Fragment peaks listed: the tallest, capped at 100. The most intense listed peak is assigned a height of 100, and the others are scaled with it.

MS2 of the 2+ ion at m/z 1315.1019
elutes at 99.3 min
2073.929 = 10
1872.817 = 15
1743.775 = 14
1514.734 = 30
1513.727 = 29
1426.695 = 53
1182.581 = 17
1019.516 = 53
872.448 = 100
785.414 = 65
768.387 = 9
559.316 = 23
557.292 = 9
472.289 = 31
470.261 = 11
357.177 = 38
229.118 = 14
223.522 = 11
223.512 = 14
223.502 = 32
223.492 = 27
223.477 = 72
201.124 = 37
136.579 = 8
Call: DIQLSAEEDDSPFYFSPESPLSR
P(correct): 99%
PTMs: none; Formula: C116H169N27O43; Monoisotopic mass: 2628.1868 Da; Precursor mass error: +0.9 ppm; Organism: Cajanus cajan; Observed mass: 2628.189 Da; Stretches of unproven order: D1-I2, A6-E7, P12-F13, P17-E18, P20-R23
Assigned peaks: 201.124 is a2; 229.118 is b2; 357.177 is b3; 470.261 is b4; 472.289 is y4; 557.292 is b5; 559.316 is y5; 768.387 is y7-17; 785.414 is y7; 872.448 is y8; 1019.516 is y9; 1182.581 is y10; 1426.695 is y12; 1513.727 is y13; 1514.734 is y13+i; 1743.775 is y15; 1872.817 is y16

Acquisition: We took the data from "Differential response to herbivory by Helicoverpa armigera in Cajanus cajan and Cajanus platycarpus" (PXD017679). The sample was prepared from Cajanus cajan. Sample details: material: leaf. The proteins were cleaved with trypsin. What were the spectra measured on? Q Exactive HF.